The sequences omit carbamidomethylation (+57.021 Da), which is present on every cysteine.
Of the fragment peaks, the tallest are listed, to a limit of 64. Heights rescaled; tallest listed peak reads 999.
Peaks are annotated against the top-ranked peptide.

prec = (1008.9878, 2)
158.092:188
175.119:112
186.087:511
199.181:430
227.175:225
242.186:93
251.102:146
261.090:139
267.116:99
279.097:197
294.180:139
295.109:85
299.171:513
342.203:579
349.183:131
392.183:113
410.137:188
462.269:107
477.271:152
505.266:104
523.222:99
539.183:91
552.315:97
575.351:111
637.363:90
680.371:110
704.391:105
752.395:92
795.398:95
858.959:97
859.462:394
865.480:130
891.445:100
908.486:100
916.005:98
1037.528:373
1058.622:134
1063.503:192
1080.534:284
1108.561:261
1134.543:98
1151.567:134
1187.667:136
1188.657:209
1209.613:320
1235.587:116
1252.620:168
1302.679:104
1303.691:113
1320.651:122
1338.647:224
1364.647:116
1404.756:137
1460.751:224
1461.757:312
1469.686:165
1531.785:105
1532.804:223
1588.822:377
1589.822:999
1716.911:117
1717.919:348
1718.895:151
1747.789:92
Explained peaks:
ion	m/z
y2 +FK	294.180
y4 +SK[Carbamyl]	552.315
y5 +Q	680.371
y6 +D	795.398
y7 +I	908.486
y9 +GD	1080.534
y10 +A	1151.567
y11 +T	1252.620
b2 +LI	227.175
b3 +D	342.203
b4 +Y	505.266
y7-17	891.445
y9-17	1063.503
y10-17	1134.543
y11-17	1235.587
y12-17	1364.647
a2	199.181
a4	477.271
int(IDY)	392.183
int(DYM)	410.137
int(IDYM)	523.222
int(DYME)	539.183
Peptide call: LIDYMETAGDIDQSK[Carbamyl]FK
Conf.: 85%
Modified residues: carbamylation on K15
Theoretical neutral mass: 2015.9510 Da
Precursor mass error: +5.0 ppm
Matched intensity: 30%
Bonds covered: 11 of 16
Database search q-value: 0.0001
Protein: Transcobalamin-like C-terminal domain-containing protein (DPMN_089122, A0A9D4KVD0)
Observed mass: 2015.961 Da

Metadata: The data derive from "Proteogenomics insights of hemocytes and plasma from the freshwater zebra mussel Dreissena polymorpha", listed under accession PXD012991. Material from Dreissena polymorpha was analysed. Proteogenomic study of zebra mussel hemolymph combining RNA-seq-derived protein databases with shotgun proteomics to discover immune proteins in hemocytes and plasma. Four hemolymph-derived protein samples were analysed. Digested with trypsin. What were the spectra measured on? Q Exactive.